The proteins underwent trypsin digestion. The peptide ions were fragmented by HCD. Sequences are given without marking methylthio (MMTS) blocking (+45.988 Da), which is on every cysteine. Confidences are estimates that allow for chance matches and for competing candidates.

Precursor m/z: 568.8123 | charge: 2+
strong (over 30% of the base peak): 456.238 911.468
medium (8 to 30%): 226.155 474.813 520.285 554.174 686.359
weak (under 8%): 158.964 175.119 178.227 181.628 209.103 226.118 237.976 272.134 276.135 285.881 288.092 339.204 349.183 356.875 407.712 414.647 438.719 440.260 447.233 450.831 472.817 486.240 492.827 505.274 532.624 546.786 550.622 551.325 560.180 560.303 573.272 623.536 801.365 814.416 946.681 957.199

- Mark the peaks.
  175.119 → y1
226.118 → internal PQ
226.155 → b2
339.204 → internal PQL
349.183 → y3
407.712 → y7^2
447.233 → y8-H2O^2
456.238 → y8^2
486.240 → y4
520.285 → y9^2
560.303 → prec-NH3^2
573.272 → y5
686.359 → y6
814.416 → y7
911.468 → y8

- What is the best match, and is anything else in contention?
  {"PKPQLSHSSR": "99%"}

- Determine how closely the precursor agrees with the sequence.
  The calculated m/z is 568.8122, so the error is +0.2 ppm.

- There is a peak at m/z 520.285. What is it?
  m/z 520.285 is identified as y9^2, representing the last 9 residues (KPQLSHSSR), charge 2+.

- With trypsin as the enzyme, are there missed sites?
  No missed cleavages.